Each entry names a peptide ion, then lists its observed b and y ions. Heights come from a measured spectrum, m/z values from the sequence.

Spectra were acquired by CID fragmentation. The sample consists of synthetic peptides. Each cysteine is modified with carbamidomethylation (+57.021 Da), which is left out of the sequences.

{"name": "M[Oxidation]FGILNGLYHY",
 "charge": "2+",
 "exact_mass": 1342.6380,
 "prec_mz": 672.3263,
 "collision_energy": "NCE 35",
 "data": [[295.111, 35, "b2"], [319.140, 11, "y2"], [352.133, 35, "b3"], [383.680, 4, "y6++"], [440.222, 2, "y7++"], [465.217, 36, "b4"], [482.203, 18, "y3"], [496.764, 4, "y8++"], [525.274, 24, "y9++"], [578.301, 27, "b5"], [581.789, 100, "b10++"], [595.287, 11, "y4"], [652.309, 35, "y5"], [692.344, 9, "b6"], [749.365, 7, "b7"], [766.352, 56, "y6"], [862.449, 13, "b8"], [879.436, 95, "y7"], [992.520, 13, "y8"], [1025.512, 7, "b9"], [1049.542, 45, "y9"], [1162.571, 5, "b10"]]}

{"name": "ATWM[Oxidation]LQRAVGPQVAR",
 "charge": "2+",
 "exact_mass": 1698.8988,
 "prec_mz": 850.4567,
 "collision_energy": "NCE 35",
 "data": [[246.156, 1, "y2"], [345.224, 3, "y3"], [359.171, 4, "b3"], [477.286, 6, "y9++"], [487.747, 5, "b8++"], [537.282, 4, "b9++"], [541.315, 3, "y10++"], [565.792, 1, "b10++"], [570.336, 24, "y5"], [597.857, 18, "y11++"], [619.291, 1, "b5"], [627.357, 76, "y6"], [671.375, 3, "y12++"], [678.348, 4, "b12++"], [726.426, 38, "y7"], [727.882, 10, "b13++"], [747.349, 10, "b6"], [763.401, 26, "b14++"], [764.414, 13, "y13++"], [797.463, 100, "y8"], [814.938, 6, "y14++"], [903.451, 13, "b7"], [953.564, 3, "y9"], [974.488, 13, "b8"], [1073.556, 42, "b9"], [1130.578, 18, "b10"], [1194.707, 2, "y11"], [1355.689, 6, "b12"], [1454.757, 6, "b13"], [1525.794, 35, "b14"], [1527.821, 2, "y13"]]}

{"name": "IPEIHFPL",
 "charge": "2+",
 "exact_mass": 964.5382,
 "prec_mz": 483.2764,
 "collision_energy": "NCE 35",
 "data": [[211.144, 3, "b2"], [229.155, 23, "y2"], [340.187, 2, "b3"], [369.203, 2, "b6++"], [376.223, 7, "y3"], [417.729, 7, "b7++"], [426.734, 100, "y7++"], [453.271, 1, "b4"], [513.282, 1, "y4"], [590.330, 7, "b5"], [626.366, 2, "y5"], [737.398, 22, "b6"], [755.409, 8, "y6"], [852.461, 14, "y7"]]}

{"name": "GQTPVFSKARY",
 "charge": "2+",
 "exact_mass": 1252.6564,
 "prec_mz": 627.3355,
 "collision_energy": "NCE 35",
 "data": [[287.135, 6, "b3"], [338.182, 3, "y2"], [386.211, 4, "y6++"], [409.219, 7, "y3"], [435.745, 3, "y7++"], [458.748, 1, "b9++"], [483.256, 5, "b5"], [484.272, 84, "y8++"], [534.795, 4, "y9++"], [537.314, 33, "y4"], [717.357, 1, "b7"], [771.415, 30, "y6"], [845.452, 1, "b8"], [870.483, 7, "y7"], [916.489, 2, "b9"], [967.536, 100, "y8"]]}

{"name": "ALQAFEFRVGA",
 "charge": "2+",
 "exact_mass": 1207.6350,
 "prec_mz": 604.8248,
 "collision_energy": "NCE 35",
 "data": [[185.128, 5, "b2"], [246.145, 29, "y3"], [313.187, 27, "b3"], [339.682, 4, "y6++"], [384.224, 34, "b4"], [402.246, 55, "y4"], [413.216, 4, "y7++"], [482.256, 41, "b8++"], [512.764, 89, "y9++"], [531.293, 100, "b5"], [549.314, 84, "y5"], [560.301, 93, "b10++"], [569.306, 32, "y10++"], [660.335, 45, "b6"], [678.357, 82, "y6"], [807.404, 34, "b7"], [825.425, 98, "y7"], [896.462, 73, "y8"], [963.505, 93, "b8"], [1024.521, 12, "y9"], [1062.573, 39, "b9"]]}